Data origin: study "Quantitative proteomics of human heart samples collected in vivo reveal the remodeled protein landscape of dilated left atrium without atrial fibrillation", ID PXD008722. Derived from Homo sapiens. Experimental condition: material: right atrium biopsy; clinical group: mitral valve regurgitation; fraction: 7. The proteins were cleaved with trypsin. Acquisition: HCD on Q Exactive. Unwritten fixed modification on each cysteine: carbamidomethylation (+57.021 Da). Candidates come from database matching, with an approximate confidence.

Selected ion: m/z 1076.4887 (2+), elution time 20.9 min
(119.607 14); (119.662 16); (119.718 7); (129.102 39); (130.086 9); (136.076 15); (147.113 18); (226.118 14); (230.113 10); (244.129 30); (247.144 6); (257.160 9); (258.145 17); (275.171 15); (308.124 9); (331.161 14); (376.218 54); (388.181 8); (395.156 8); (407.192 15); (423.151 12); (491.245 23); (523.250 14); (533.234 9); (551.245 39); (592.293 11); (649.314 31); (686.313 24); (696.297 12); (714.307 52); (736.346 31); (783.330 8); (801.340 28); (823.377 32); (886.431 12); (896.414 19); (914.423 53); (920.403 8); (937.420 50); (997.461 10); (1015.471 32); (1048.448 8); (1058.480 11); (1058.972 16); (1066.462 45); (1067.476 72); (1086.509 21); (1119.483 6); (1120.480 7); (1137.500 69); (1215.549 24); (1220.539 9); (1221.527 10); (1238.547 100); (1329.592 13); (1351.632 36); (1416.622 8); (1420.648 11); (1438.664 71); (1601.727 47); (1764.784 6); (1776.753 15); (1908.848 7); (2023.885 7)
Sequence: KDSGYYSLTAENSSGTDTQK - 99%
Modified residues: none; Elemental formula: C89H138N24O38; Mass error: +1.1 ppm; Protein: Titin (TTN, Q8WZ42); Location: 19891-19910; Protein's organism: Homo sapiens; Precursor neutral mass: 2150.963 Da; Order not fixed by the main ion series: none
Annotation:
(119.607 14) <?>; (119.662 16) <?>; (119.718 7) <?>; (129.102 39) <y(1)-H2O>; (130.086 9) <y(1)-NH3>; (136.076 15) <Imm-Y>; (147.113 18) <y(1)>; (226.118 14) <b(2)-H2O>; (230.113 10) <TQ internal>; (244.129 30) <b(2)>; (247.144 6) <?>; (257.160 9) <y(2)-H2O>; (258.145 17) <y(2)-NH3>; (275.171 15) <y(2)>; (308.124 9) <SGY internal>; (331.161 14) <b(3)>; (376.218 54) <y(3)>; (388.181 8) <b(4)>; (395.156 8) <?>; (407.192 15) <?>; (423.151 12) <DSGY internal>; (491.245 23) <y(4)>; (523.250 14) <a(5)>; (533.234 9) <b(5)-H2O>; (551.245 39) <b(5)>; (592.293 11) <y(5)>; (649.314 31) <y(6)>; (686.313 24) <a(6)>; (696.297 12) <b(6)-H2O>; (714.307 52) <b(6)>; (736.346 31) <y(7)>; (783.330 8) <b(7)-H2O>; (801.340 28) <b(7)>; (823.377 32) <y(8)>; (886.431 12) <a(8)>; (896.414 19) <b(8)-H2O>; (914.423 53) <b(8)>; (920.403 8) <y(9)-NH3>; (937.420 50) <y(9)>; (997.461 10) <b(9)-H2O>; (1015.471 32) <b(9)>; (1048.448 8) <y(10)-H2O>; (1058.480 11) <?>; (1058.972 16) <?>; (1066.462 45) <y(10)>; (1067.476 72) <p-H2O^2>; (1086.509 21) <b(10)>; (1119.483 6) <y(11)-H2O>; (1120.480 7) <y(11)-NH3>; (1137.500 69) <y(11)>; (1215.549 24) <b(11)>; (1220.539 9) <y(12)-H2O>; (1221.527 10) <y(12)-NH3>; (1238.547 100) <y(12)>; (1329.592 13) <b(12)>; (1351.632 36) <y(13)>; (1416.622 8) <b(13)>; (1420.648 11) <y(14)-H2O>; (1438.664 71) <y(14)>; (1601.727 47) <y(15)>; (1764.784 6) <y(16)>; (1776.753 15) <b(17)>; (1908.848 7) <y(18)>; (2023.885 7) <y(19)>